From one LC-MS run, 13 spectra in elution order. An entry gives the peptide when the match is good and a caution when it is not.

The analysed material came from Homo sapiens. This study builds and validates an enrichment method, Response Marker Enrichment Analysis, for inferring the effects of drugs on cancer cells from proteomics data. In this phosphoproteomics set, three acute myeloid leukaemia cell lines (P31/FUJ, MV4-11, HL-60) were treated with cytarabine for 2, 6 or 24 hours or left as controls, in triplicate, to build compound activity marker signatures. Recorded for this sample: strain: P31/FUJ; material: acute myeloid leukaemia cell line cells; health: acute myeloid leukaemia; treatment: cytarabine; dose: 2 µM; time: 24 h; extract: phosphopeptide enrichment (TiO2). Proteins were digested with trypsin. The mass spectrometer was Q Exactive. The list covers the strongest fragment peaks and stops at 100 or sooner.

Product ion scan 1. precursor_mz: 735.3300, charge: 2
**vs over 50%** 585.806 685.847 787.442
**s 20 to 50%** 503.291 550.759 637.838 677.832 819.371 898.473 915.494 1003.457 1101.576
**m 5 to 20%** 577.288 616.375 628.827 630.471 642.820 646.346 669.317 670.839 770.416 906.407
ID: SNS[Phospho]WQGNLGGNKK (confidence 90%); alternatively S[Phospho]NSWQGNLGGNKK (confidence 10%)
Precursor error: -0.4 ppm | Share of listed intensity explained: 42% | Species: Homo sapiens
Assignments, assuming the first:
* 503.29 = y5
* 585.81 = y11-H3PO4++
* 616.38 = y6
* 642.82 = y12-H3PO4++
* 770.42 = y8-NH3
* 787.44 = y8
* 898.47 = y9-NH3
* 915.49 = y9
* 1101.58 = y10

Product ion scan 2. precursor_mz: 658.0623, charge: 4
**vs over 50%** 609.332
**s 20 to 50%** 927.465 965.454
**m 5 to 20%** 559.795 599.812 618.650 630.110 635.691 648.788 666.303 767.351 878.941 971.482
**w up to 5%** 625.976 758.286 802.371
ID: HSSS[Phospho]PLSPGGPTHLTKPTTTSSSER (confidence 45%); alternatively HS[Phospho]SSPLSPGGPTHLTKPTTTSSSER (confidence 20%); alternatively HSSSPLS[Phospho]PGGPTHLTKPTTTSSSER (confidence 15%); alternatively HSS[Phospho]SPLSPGGPTHLTKPTTTSSSER (confidence 10%)
Species: Homo sapiens
Assignments, assuming the first:
* 618.65 = y18+++
* 666.30 = y6
* 758.29 = b7-H2O
* 767.35 = y7
* 802.37 = y23+++
* 878.94 = y17++
* 927.47 = y18++
* 965.45 = y9

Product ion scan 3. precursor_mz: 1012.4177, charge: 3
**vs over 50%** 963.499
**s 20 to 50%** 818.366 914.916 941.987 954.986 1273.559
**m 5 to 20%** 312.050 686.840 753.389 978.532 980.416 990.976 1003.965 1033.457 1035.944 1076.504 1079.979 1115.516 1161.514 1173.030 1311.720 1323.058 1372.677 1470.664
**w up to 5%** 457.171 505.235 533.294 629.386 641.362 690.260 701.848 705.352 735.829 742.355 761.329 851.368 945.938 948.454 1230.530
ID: EYVSNDAAQS[Phospho]DDEEKLQSQPTDTDGGR (confidence 85%)
Precursor error: -0.0 ppm | Share of listed intensity explained: 21% | Species: Homo sapiens
Assignments:
* 505.24 = y5
* 701.85 = y13++
* 818.37 = y8
* 1033.46 = y10
* 1079.98 = y20-H3PO4++
* 1161.51 = y11
* 1273.56 = y24-H3PO4++

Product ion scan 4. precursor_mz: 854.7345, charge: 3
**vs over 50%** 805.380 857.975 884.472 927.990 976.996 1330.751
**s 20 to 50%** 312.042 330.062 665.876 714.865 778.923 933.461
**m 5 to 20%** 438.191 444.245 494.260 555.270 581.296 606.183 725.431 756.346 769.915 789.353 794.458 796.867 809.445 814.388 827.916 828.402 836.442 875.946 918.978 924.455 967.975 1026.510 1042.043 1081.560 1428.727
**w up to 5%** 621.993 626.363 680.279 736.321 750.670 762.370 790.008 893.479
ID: T[Phospho]SLEVSPNPEPPEKPVRT[Phospho]PEAK (confidence 50%); alternatively TS[Phospho]LEVSPNPEPPEKPVRT[Phospho]PEAK (confidence 40%)
Species: Homo sapiens
Assignments, assuming the first:
* 444.25 = y4
* 665.88 = y12-H3PO4++
* 714.87 = y12++
* 778.92 = y14-H3PO4++
* 827.92 = y14++
* 884.47 = y16-H3PO4++
* 924.46 = y16-H2O++
* 927.99 = y17-H3PO4++
* 933.46 = y16++
* 967.98 = y17-H2O++
* 1026.51 = y18++
* 1042.04 = y19-H3PO4++
* 1330.75 = y12-H3PO4
* 1428.73 = y12

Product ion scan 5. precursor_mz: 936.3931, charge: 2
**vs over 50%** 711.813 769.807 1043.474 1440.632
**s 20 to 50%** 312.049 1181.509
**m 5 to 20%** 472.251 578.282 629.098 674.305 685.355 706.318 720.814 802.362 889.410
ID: FSVPSGSS[Phospho]PGSQSDAEPR (confidence 65%); alternatively FSVPSGS[Phospho]SPGSQSDAEPR (confidence 15%); alternatively FSVPS[Phospho]GSSPGSQSDAEPR (confidence 10%)
Species: Homo sapiens
Assignments, assuming the first:
* 472.25 = y4
* 674.31 = y6
* 720.81 = y15-H3PO4++
* 769.81 = y15++
* 802.36 = y7
* 889.41 = y8
* 1043.47 = y10
* 1440.63 = y15-H3PO4

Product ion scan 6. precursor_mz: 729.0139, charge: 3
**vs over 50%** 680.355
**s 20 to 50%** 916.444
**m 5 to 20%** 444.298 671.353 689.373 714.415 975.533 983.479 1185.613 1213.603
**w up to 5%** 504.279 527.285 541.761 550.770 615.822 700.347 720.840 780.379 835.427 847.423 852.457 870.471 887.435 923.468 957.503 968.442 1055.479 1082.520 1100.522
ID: SPLQTPSSGQFSSS[Phospho]PIQASAK (confidence 70%); alternatively SPLQTPSSGQFSS[Phospho]SPIQASAK (confidence 15%)
Species: Homo sapiens
Assignments, assuming the first:
* 504.28 = y5
* 527.29 = b5
* 714.42 = y7
* 870.47 = y9-H3PO4
* 957.50 = y10-H3PO4
* 968.44 = y9
* 983.48 = b10
* 1055.48 = y10

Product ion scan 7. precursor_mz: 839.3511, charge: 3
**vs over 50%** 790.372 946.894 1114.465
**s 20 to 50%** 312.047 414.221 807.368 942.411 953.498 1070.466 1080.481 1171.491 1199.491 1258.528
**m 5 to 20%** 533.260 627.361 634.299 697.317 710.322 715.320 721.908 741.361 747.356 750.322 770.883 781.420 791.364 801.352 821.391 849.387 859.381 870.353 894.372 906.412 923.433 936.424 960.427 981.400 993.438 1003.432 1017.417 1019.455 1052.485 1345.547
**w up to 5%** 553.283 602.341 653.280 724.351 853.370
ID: TLSQSS[Phospho]ESGTLSSGPPGHTMEVSC[Carbamidomethyl] (confidence 50%); alternatively TLSQSSES[Phospho]GTLSSGPPGHTMEVSC[Carbamidomethyl] (confidence 20%)
Assignments, assuming the first:
* 715.32 = b7-H3PO4
* 859.38 = b9-H3PO4
* 960.43 = b10-H3PO4
* 1003.43 = b20-NH3++
* 1017.42 = y9
* 1114.47 = y10
* 1171.49 = b11
* 1199.49 = y23-NH3++
* 1258.53 = b12
* 1345.55 = b13

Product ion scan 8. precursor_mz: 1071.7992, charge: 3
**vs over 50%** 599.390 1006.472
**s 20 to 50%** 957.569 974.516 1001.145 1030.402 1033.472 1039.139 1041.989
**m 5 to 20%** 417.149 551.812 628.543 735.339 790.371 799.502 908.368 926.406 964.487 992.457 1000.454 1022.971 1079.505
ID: KPVNYSQFDHS[Phospho]DS[Phospho]DDDFVSATVPLNKK (confidence 45%)
Assignments:
* 599.39 = y5
* 799.50 = y7
* 957.57 = y9
* 964.49 = b8
* 1039.14 = prec-H3PO4+++
* 1079.51 = b9

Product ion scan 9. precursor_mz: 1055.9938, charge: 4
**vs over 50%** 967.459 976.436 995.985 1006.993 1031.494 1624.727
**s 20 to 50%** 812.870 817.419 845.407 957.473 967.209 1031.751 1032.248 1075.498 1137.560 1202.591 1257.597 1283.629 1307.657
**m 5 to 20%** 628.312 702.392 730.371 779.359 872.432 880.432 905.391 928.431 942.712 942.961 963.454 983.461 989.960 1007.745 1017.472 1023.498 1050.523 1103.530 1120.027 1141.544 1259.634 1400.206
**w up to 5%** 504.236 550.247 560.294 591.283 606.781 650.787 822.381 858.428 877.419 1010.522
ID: AVSPPHLDGPPS[Phospho]PRS[Phospho]PVIGSEVFLPNSNHVASGAGEAEER (confidence 75%); alternatively AVSPPHLDGPPS[Phospho]PRSPVIGS[Phospho]EVFLPNSNHVASGAGEAEER (confidence 5%)
Species: Homo sapiens
Assignments, assuming the first:
* 504.24 = y4
* 606.78 = y12++
* 702.39 = b7
* 779.36 = b15-H3PO4++
* 812.87 = y16++
* 817.42 = b8
* 877.42 = b17-H3PO4++
* 905.39 = y9
* 976.44 = y10
* 983.46 = y19-H2O++
* 1031.49 = prec-H3PO4++++
* 1031.75 = prec-H3PO4++++ isotope
* 1050.52 = b11-H2O
* 1075.50 = y11
* 1137.56 = b12-H3PO4
* 1283.63 = y25++
* 1624.73 = y16

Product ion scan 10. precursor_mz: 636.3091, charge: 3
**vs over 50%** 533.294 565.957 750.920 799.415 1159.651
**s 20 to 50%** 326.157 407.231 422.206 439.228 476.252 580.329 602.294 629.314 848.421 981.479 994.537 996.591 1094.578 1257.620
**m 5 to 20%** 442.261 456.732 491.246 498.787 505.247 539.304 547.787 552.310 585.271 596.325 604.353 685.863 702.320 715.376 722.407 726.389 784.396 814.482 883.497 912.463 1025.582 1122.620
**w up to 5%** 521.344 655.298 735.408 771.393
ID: IPGGNIYIS[Phospho]PLKS[Phospho]PYK (confidence 99%)
Precursor error: +0.6 ppm | Share of listed intensity explained: 46% | Species: Homo sapiens
Assignments:
* 407.23 = y3
* 422.21 = b5-NH3
* 439.23 = b5
* 456.73 = y7++
* 476.25 = y4-H3PO4
* 491.25 = y8-H3PO4++
* 547.79 = y9-H3PO4++
* 552.31 = b6
* 602.29 = internal PGGNIY
* 604.35 = y5-H3PO4
* 629.31 = y10-H3PO4++
* 685.86 = y11-H3PO4++
* 702.32 = y5
* 715.38 = b7
* 771.39 = y13-H3PO4++
* 814.48 = y7-H3PO4
* 848.42 = y15-H3PO4++
* 912.46 = y7
* 981.48 = y8-H3PO4
* 994.54 = b10-H3PO4
* 1094.58 = y9-H3PO4
* 1257.62 = y10-H3PO4

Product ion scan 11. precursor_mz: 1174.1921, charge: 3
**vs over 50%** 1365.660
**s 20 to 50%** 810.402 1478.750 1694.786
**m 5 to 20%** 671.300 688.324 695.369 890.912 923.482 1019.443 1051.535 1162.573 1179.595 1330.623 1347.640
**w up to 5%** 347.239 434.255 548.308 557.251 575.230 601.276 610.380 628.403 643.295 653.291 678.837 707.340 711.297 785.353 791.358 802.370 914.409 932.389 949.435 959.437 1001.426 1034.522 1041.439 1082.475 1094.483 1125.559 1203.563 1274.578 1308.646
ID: SNSTGQINFS[Phospho]PGDNQAQSEIGEQQLDFNSTVK (confidence 55%); alternatively SNSTGQINFSPGDNQAQS[Phospho]EIGEQQLDFNSTVK (confidence 35%)
Species: Homo sapiens
Assignments, assuming the first:
* 434.26 = y4
* 548.31 = y5
* 671.30 = b7-NH3
* 688.32 = b7
* 695.37 = y6
* 785.35 = b8-NH3
* 802.37 = b8
* 810.40 = y7
* 923.48 = y8
* 949.44 = b9
* 1034.52 = y9-NH3
* 1051.54 = y9
* 1162.57 = y10-NH3
* 1179.60 = y10
* 1308.65 = y11
* 1347.64 = y12-H2O
* 1365.66 = y12
* 1478.75 = y13

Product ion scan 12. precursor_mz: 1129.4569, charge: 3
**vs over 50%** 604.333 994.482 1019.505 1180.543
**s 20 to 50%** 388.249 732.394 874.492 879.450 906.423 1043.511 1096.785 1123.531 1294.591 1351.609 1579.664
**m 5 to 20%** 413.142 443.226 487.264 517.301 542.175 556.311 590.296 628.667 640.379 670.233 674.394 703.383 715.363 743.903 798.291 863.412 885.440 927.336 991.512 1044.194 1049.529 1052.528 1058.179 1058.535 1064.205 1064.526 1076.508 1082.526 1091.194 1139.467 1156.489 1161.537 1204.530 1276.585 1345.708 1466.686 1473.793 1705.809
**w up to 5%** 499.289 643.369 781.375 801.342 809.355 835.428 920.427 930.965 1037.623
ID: LPPTFFC[Carbamidomethyl]GVC[Carbamidomethyl]S[Phospho]DTDEDNGNGEDFQSELQK (confidence 60%); alternatively LPPTFFC[Carbamidomethyl]GVC[Carbamidomethyl]SDT[Phospho]DEDNGNGEDFQSELQK (confidence 40%)
Species: Homo sapiens
Assignments, assuming the first:
* 388.25 = y3
* 443.23 = internal PPTF
* 499.29 = y4-H2O
* 517.30 = y4
* 556.31 = b5
* 590.30 = internal PPTFF
* 604.33 = y5
* 703.38 = b6
* 715.36 = y6-NH3
* 732.39 = y6
* 863.41 = b7
* 879.45 = y7
* 920.43 = b8
* 991.51 = a9
* 994.48 = y8
* 1019.51 = b9
* 1096.79 = prec-H3PO4+++
* 1123.53 = y9
* 1161.54 = b10-H2O
* 1180.54 = y10
* 1276.59 = y11-H2O
* 1294.59 = y11
* 1351.61 = y12
* 1579.66 = b14-H3PO4

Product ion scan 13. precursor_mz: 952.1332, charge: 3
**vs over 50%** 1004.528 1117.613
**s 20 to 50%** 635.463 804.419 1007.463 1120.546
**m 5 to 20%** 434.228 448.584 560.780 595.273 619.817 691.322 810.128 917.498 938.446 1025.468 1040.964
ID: [Gln->pyro-Glu]-QTVVS[Phospho]DTELSIVESSVISLLQEAESK (confidence 45%); alternatively [Gln->pyro-Glu]-QT[Phospho]VVSDTELSIVESSVISLLQEAESK (confidence 15%); alternatively [Gln->pyro-Glu]-QTVVSDT[Phospho]ELSIVESSVISLLQEAESK (confidence 10%); alternatively [Gln->pyro-Glu]-QTVVSDTELSIVES[Phospho]SVISLLQEAESK (confidence 5%)
Assignments, assuming the first:
* 434.23 = y4
* 595.27 = b6-H3PO4
* 691.32 = y6
* 804.42 = y7
* 917.50 = y8
* 938.45 = b9-H3PO4
* 1004.53 = y9
* 1025.47 = b10-H3PO4
* 1117.61 = y10